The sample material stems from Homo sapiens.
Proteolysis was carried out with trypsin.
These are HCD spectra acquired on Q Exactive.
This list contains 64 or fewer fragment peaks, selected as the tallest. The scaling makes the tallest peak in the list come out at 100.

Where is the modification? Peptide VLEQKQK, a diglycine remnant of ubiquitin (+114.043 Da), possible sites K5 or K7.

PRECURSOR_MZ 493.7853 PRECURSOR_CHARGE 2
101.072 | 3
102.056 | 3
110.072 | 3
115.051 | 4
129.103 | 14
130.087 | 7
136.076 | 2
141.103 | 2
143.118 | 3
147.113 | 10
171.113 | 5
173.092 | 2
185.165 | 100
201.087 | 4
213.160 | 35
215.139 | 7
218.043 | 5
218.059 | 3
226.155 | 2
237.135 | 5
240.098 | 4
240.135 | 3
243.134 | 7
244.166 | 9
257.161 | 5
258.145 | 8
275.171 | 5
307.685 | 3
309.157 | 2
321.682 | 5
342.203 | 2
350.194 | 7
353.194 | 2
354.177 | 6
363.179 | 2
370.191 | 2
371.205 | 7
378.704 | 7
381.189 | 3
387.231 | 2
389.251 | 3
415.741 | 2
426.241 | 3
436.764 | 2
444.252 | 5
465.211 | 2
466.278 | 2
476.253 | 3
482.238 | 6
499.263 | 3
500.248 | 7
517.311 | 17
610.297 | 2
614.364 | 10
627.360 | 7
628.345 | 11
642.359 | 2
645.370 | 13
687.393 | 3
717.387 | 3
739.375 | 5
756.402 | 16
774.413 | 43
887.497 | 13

K5 fits y1 at 147.113 and y2 at 275.171; the alternative, K7, fails to. The modified site is K5, giving VLEQK(gg)QK.

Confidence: 0.99
Annotated peaks:
- y1, 147.113
- y2, 275.171
- y3, 517.311
- y4, 645.370
- y5, 774.413
- y6, 887.497
- y6^2+, 444.252
- b2, 213.160
- b3, 342.203
- y1-H2O, 129.103
- y1-NH3, 130.087
- y2-H2O, 257.161
- y2-NH3, 258.145
- y4-H2O, 627.360
- y4-NH3, 628.345
- y5-H2O, 756.402
- y5-H2O^2+, 378.704
- a2, 185.165
- int. LE-CO, 215.139
- int. LE, 243.134
- int. QK(gg), 371.205
- int. EQK(gg)-H2O, 482.238
- int. QK(gg)Q, 499.263
- int. EQK(gg), 500.248
- immonium Q, 101.072
- immonium E, 102.056